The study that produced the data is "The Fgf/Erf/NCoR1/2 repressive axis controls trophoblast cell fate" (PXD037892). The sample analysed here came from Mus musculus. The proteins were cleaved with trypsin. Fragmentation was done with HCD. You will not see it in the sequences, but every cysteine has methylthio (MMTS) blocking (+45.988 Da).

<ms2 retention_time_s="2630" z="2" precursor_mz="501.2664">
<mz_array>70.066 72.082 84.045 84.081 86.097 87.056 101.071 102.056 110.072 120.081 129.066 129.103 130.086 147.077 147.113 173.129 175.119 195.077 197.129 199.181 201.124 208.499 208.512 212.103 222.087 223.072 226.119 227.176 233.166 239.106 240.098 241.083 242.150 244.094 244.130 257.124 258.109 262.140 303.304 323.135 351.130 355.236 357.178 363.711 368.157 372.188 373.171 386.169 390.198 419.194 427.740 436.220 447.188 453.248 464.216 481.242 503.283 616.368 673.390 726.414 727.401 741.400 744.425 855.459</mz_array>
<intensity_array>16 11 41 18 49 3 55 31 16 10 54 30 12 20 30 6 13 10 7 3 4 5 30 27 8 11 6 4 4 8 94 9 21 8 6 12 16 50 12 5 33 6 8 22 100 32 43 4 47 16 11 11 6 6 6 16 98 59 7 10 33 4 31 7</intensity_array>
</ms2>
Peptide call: EQQLLQDK
ID confidence: secure
Other candidates: none in contention
Formula: C42H72N12O16; Precursor mass error: -0.7 ppm; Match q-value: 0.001; Source protein: Arginine/serine-rich protein PNISR (Pnisr, A2AJT4); Species: Mus musculus; Precursor neutral mass: 1000.518 Da
Explained peaks:
  84.045 E-H2O immonium
  84.081 K-NH3 immonium
  86.097 L/I immonium
  101.071 Q immonium
  102.056 a1
  129.103 y1-H2O
  130.086 y1-NH3
  147.113 y1
  199.181 int LL-CO
  227.176 int LL
  240.098 b2-H2O
  241.083 b2-NH3
  242.150 int QL
  244.094 int QD
  244.130 y2-H2O
  257.124 int QQ
  258.109 b2
  262.140 y2
  355.236 int QLL
  357.178 int LQD
  363.711 y6-H2O^2
  368.157 b3-H2O
  372.188 y3-H2O
  373.171 y3-NH3
  386.169 b3
  390.198 y3
  427.740 y7-H2O^2
  481.242 b4-H2O
  503.283 y4
  616.368 y5
  726.414 y6-H2O
  727.401 y6-NH3
  744.425 y6
  855.459 y7-NH3